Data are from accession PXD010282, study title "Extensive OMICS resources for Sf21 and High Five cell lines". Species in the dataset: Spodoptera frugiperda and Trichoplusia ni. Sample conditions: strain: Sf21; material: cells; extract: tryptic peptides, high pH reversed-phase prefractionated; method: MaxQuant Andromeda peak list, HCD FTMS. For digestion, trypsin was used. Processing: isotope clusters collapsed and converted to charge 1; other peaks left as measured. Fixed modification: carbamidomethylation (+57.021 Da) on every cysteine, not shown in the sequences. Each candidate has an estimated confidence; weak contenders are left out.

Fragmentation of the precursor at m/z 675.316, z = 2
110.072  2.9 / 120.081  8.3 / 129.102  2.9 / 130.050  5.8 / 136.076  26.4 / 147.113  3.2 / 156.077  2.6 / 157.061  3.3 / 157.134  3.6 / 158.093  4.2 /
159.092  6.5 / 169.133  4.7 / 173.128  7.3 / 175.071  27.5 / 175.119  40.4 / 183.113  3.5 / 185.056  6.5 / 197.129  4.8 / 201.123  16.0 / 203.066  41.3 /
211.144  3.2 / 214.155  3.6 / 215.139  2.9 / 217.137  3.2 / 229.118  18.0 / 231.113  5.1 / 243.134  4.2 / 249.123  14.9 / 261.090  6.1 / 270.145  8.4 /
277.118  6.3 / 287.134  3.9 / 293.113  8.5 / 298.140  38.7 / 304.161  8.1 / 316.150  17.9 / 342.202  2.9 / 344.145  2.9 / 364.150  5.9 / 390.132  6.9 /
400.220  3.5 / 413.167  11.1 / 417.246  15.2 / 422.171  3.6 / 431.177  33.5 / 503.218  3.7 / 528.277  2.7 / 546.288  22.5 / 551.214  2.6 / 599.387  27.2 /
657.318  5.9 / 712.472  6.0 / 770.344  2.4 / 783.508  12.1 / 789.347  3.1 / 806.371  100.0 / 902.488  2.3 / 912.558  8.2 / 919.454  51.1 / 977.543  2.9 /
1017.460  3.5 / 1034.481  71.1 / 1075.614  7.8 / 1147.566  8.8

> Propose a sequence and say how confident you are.
DSLDIMEELER
Assignment confidence: very high, 99%

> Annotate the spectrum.
m/z 158.093: y1-NH3
m/z 173.128: internal SL-CO
m/z 175.071: a2
m/z 175.119: y1
m/z 183.113: internal SL-H2O
m/z 185.056: b2-H2O
m/z 201.123: internal SL
m/z 203.066: b2
m/z 215.139: internal EL-CO
m/z 229.118: internal LD
m/z 243.134: internal EL
m/z 261.090: internal ME
m/z 287.134: y2-NH3
m/z 298.140: b3-H2O
m/z 304.161: y2
m/z 316.150: b3
m/z 342.202: internal LDI
m/z 390.132: internal MEE
m/z 400.220: y3-NH3
m/z 413.167: b4-H2O
m/z 417.246: y3
m/z 431.177: b4
m/z 503.218: internal IMEE
m/z 528.277: y4-H2O
m/z 546.288: y4
m/z 657.318: y5-H2O
m/z 789.347: y6-NH3
m/z 806.371: y6
m/z 919.454: y7
m/z 1017.460: y8-NH3
m/z 1034.481: y8
m/z 1147.566: y9

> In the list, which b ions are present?
b2, b3 and b4.